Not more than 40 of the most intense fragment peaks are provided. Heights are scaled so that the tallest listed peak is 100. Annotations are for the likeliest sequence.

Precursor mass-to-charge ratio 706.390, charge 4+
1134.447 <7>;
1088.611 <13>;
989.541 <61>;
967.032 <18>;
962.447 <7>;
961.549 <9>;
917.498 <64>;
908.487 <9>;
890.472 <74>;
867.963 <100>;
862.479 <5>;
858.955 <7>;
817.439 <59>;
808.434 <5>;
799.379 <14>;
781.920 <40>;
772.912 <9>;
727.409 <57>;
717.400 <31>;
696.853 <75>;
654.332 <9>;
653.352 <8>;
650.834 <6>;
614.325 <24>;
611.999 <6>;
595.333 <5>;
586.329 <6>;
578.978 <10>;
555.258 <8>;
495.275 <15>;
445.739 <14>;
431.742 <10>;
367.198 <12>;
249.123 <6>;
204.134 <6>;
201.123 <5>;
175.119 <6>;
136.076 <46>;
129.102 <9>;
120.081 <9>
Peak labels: 867.963 y16^2+; 890.472 b7; 917.498 y17^2+; 989.541 b8; 817.439 y15^2+; 727.409 b6; 136.076 imm(Y); 781.920 y14^2+; 717.400 y13^2+; 614.325 b5; 967.032 y18^2+; 495.275 b8^2+; 445.739 b7^2+; 1088.611 b9; 367.198 y3; 578.978 y16^3+; 772.912 y14-H2O^2+; 961.549 a8; 654.332 y6; 129.102 y1-H2O; 908.487 y17-H2O^2+; 555.258 y5; 858.955 y16-H2O^2+; 586.329 b10-H2O^2+; 204.134 y2; 611.999 y17^3+; 595.333 b10^2+; 201.123 internal VT; 808.434 y15-H2O^2+; 862.479 a7
Peptide: NTRLEIYVVTAEGLRPVKEVGMYGK - 99%
Modified residues: none | Calculated monoisotopic mass: 2821.5160 Da | Intensity explained: 83% | Bonds covered: 12 of 24 | Organism: Homo sapiens | Neutral mass: 2821.531 Da | Residues the ladder does not order: N1-E5, G13-E19, G21-M22, G24-K25

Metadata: Organism of origin: Homo sapiens. Enzyme used for proteolysis: trypsin. Spectra were acquired by HCD fragmentation.